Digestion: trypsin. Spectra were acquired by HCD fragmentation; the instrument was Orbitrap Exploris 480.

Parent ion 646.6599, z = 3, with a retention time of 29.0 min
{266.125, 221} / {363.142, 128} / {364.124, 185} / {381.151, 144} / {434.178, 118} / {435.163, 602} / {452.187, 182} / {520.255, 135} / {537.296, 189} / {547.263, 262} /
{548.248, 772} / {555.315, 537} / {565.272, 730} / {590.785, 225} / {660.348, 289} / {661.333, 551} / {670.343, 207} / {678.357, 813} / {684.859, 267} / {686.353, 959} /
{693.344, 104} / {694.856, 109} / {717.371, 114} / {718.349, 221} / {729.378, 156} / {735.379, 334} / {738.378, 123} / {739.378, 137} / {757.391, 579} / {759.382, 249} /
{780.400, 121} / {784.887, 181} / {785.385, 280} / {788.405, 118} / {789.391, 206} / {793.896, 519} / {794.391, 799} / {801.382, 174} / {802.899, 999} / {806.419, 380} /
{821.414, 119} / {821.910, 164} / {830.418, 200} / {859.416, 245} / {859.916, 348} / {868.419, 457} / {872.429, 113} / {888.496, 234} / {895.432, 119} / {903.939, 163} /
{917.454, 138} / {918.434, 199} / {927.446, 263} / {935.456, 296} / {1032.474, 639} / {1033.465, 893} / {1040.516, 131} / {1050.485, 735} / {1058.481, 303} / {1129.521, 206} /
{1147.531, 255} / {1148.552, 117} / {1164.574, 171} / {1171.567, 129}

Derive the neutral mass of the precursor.
M = (m/z − 1.00728) × 3 = 1936.958 Da.

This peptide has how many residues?
Its length is 18 residues.

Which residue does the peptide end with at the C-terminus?
Residue: leucine or isoleucine (L/I).

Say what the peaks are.
266.125 = b(2), 363.142 = b(3)-H2O, 364.124 = b(3)-NH3, 381.151 = b(3), 434.178 = b(4)-H2O, 435.163 = b(4)-NH3, 452.187 = b(4), 547.263 = b(5)-H2O, 548.248 = b(5)-NH3, 555.315 = PKLSE internal, 565.272 = b(5), 660.348 = b(6)-H2O, 661.333 = b(6)-NH3, 678.357 = b(6), 686.353 = b(13)-NH3^2, 694.856 = b(13)^2, 717.371 = b(7)-H2O, 718.349 = b(7)-NH3, 729.378 = b(14)-H2O^2, 735.379 = b(7), 738.378 = b(14)^2, 788.405 = b(8)-H2O, 789.391 = b(8)-NH3, 793.896 = b(15)-H2O^2, 794.391 = b(15)-NH3^2, 802.899 = b(15)^2, 806.419 = b(8), 859.416 = b(16)-H2O^2, 859.916 = b(16)-H2O^2 isotope, 868.419 = b(16)^2, 895.432 = b(17)-NH3^2, 903.939 = b(17)^2, 917.454 = b(9)-H2O, 918.434 = b(9)-NH3, 935.456 = b(9), 1032.474 = b(10)-H2O, 1033.465 = b(10)-NH3, 1050.485 = b(10), 1129.521 = b(11)-H2O, 1147.531 = b(11)

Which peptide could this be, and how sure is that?
QHDALLGAEDPKLSEMAL
Match probability: 99%
Close rivals: n/a

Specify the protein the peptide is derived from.
Propionyl-CoA carboxylase, alpha subunit (pccA, Q1DDA2), residues 445 to 462.